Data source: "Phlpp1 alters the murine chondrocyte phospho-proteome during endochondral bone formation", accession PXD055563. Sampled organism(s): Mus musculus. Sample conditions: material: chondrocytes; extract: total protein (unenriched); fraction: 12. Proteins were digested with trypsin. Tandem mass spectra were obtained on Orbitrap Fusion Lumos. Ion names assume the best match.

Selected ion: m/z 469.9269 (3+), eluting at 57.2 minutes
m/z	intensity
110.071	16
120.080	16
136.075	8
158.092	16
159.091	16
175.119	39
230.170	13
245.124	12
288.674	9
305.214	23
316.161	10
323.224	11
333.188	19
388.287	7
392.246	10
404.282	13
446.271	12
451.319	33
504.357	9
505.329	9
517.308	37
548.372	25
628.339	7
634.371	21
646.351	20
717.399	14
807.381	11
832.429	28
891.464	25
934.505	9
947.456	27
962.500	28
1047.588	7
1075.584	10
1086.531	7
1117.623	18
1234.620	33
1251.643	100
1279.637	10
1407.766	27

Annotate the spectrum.
| m/z | ion |
|---|---|
| 158.092 | y1-NH3+ |
| 159.091 | imm W |
| 175.119 | y1+ |
| 245.124 | y2-NH3+ |
| 288.674 | b2++ |
| 305.214 | whole tag |
| 316.161 | y3-NH3+ |
| 333.188 | y3+ |
| 446.271 | y4+ |
| 517.308 | y5+ |
| 628.339 | y6-H2O+ |
| 646.351 | y6+ |
| 832.429 | y7+ |
| 891.464 | b4+ |
| 934.505 | a5+ |
| 947.456 | y8+ |
| 962.500 | b5+ |
| 1047.588 | a6+ |
| 1075.584 | b6+ |
| 1407.766 | p+ |

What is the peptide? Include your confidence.
- [TMTpro]-RDWEAIASR 99%

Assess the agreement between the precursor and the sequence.
We calculate m/z 469.9270, so the error is -0.2 ppm.